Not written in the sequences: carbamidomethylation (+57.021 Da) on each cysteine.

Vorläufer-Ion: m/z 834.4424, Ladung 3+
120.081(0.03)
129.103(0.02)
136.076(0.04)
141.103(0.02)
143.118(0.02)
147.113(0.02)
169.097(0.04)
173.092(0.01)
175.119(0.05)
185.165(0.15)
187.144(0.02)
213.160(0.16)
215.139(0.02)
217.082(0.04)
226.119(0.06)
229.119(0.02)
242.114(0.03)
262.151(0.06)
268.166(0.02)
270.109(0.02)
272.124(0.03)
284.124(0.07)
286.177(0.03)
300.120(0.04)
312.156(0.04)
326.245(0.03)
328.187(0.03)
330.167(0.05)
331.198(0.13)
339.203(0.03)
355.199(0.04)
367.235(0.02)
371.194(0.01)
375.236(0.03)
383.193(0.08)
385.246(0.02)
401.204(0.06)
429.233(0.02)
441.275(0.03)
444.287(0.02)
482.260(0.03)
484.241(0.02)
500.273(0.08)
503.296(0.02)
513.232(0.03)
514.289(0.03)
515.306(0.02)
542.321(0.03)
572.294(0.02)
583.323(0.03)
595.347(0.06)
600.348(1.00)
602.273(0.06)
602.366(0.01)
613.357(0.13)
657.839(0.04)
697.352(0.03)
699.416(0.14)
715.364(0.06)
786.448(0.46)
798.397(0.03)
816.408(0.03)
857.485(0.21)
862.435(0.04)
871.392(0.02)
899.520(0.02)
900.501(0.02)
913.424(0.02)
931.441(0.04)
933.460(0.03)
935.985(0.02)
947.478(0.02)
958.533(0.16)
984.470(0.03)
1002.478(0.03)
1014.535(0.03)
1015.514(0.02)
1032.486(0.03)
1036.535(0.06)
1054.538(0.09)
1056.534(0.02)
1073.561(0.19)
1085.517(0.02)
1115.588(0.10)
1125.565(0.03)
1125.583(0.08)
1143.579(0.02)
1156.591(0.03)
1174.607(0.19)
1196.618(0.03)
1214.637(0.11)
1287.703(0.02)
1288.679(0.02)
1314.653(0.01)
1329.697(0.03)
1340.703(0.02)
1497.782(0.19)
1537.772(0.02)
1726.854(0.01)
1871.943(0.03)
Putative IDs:
  LVLDTAPTSSSAALTDTASVPQISR (0.99)
Modified residues: none | Calculated monoisotopic mass: 2500.3021 Da | Precursor mass error: +1.3 ppm | Explained intensity: 68% | Backbone bonds with an ion: 17 of 24 | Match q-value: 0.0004 | Species: Trypanosoma brucei | Residues the ladder does not order: L1-V2, P7-A13
Peak assignments:
int. AP-CO: 141.103
int. AP: 169.097
int. TA: 173.092
y1: 175.119
a2: 185.165
int. LT-CO: 187.144
b2: 213.160
int. LT: 215.139
int. DT: 217.082
int. PQ: 226.119
int. LD: 229.119
y2: 262.151
int. ALT-H2O: 268.166
int. ALT: 286.177
int. LDT-H2O: 312.156
b3: 326.245
int. VLD: 328.187
int. LDT: 330.167
int. PQI: 339.203
int. ASVP: 355.199
int. TAPT: 371.194
y3: 375.236
int. LDTA: 401.204
int. VLDT: 429.233
b4: 441.275
y4: 503.296
b5: 542.321
y5-NH3: 583.323
b6-H2O: 595.347
y5: 600.348
b6: 613.357
y6: 699.416
y7: 786.448
y8: 857.485
y19-H2O(2+): 935.985
y9: 958.533
b11-H2O: 1054.538
y10-NH3: 1056.534
y10: 1073.561
b12-H2O: 1125.583
y11-H2O: 1156.591
y11: 1174.607
b13-H2O: 1196.618
b13: 1214.637
y12: 1287.703
y19-NH3: 1871.943

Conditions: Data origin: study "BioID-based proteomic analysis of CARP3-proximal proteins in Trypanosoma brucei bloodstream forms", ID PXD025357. The specimen is from Trypanosoma brucei. Recorded for this sample: material: cells; time: bloodstream form. Digestion of the proteins employed trypsin. Mass spectrometer used: Q Exactive. The peak lists were processed by MaxQuant, which moves fragments of known charge to their 1+ m/z.